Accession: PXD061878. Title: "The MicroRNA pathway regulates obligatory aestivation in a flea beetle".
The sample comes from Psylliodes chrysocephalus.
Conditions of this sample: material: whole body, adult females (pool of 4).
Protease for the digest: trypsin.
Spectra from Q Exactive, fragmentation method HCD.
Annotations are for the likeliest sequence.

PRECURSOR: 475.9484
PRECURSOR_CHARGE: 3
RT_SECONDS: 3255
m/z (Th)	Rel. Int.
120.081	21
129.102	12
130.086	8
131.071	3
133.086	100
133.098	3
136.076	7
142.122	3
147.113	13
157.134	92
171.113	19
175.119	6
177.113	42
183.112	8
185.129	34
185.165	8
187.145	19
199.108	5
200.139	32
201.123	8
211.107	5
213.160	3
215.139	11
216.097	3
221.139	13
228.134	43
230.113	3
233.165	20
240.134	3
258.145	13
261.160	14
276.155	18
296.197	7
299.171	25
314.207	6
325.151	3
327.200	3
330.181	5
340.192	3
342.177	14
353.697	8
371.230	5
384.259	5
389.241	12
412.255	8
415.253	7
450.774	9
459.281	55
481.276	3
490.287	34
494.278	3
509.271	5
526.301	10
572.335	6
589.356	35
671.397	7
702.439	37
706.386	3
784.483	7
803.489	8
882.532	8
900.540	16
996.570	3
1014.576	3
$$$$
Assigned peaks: 147.113 is y1, 276.155 is y2, 389.241 is y3, 490.287 is y4, 589.356 is y5, 702.439 is y6, 803.489 is y7, 900.540 is y8, 450.774 is y8^2+, 1014.576 is y9, 185.129 is b2, 299.171 is b3, 412.255 is b4, 526.301 is b5, 129.102 is y1-H2O, 130.086 is y1-NH3, 258.145 is y2-H2O, 371.230 is y3-H2O, 572.335 is y5-NH3, 882.532 is y8-H2O, 996.570 is y9-H2O, 509.271 is b5-NH3, 706.386 is b7-H2O, 157.134 is a2, 384.259 is a4, 171.113 is int PT-CO, 183.112 is int VT-H2O, 185.165 is int LV-CO, 187.145 is int TL-CO, 199.108 is int PT, 200.139 is int LN-CO, 201.123 is int VT, 213.160 is int LV, 215.139 is int TL, 228.134 is int LN, 296.197 is int TLV-H2O, 314.207 is int TLV, 342.177 is int NLN, 415.253 is int TLVT
Possible sequences:
1) ALNLNPTLVTIEK, 0.99
Mods: none
Calculated mass: 1424.8239 Da
Precursor mass error: -0.4 ppm
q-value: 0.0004
Protein's organism: Psylliodes chrysocephalus
Measured neutral mass: 1424.823 Da
Order taken from the database: A1-L2